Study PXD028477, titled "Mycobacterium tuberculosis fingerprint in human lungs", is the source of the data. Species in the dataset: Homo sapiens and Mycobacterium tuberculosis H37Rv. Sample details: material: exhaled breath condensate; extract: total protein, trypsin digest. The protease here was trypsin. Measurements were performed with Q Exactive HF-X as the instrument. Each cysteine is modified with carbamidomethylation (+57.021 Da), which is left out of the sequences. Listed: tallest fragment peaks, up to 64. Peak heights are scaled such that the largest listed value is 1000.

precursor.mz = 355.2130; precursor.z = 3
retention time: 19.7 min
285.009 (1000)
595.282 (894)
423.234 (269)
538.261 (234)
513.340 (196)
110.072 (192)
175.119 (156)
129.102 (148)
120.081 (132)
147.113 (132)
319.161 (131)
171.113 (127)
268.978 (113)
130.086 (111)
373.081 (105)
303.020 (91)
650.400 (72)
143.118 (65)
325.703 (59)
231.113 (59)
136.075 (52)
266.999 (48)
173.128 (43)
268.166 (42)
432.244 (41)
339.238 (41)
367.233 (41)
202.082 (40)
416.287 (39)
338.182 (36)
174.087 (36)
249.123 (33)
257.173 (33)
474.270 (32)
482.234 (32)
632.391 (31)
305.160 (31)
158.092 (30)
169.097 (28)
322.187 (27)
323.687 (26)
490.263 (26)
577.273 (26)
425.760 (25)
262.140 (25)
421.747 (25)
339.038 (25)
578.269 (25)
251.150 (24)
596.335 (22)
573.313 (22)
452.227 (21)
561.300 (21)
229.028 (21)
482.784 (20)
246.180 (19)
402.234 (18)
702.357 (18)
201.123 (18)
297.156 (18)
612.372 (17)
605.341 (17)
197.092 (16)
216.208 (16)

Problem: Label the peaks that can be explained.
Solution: 110.07: imm H, 129.10: y1-H2O, 130.09: y1-NH3, 147.11: y1, 197.09: b2-NH3, 246.18: y2, 257.17: y5^2+, 325.70: y6^2+, 416.29: y4, 425.76: y8^2+, 474.27: y9-NH3^2+, 482.78: y9^2+, 513.34: y5, 650.40: y6

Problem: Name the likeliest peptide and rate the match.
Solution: VNSIHPGLVK
P(correct): 0.99
Other candidates: none close

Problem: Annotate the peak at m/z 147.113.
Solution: The ion y1 gives the peak at m/z 147.113; it corresponds to the last residue (K), charge 1+.

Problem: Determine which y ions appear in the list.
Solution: y1, y2, y4, y5, y6, y8 and y9.

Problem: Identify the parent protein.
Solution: 3-alpha-(or 20-beta)-hydroxysteroid dehydrogenase (fabG3, P9WGT1, Mycobacterium tuberculosis), residues 178 to 187.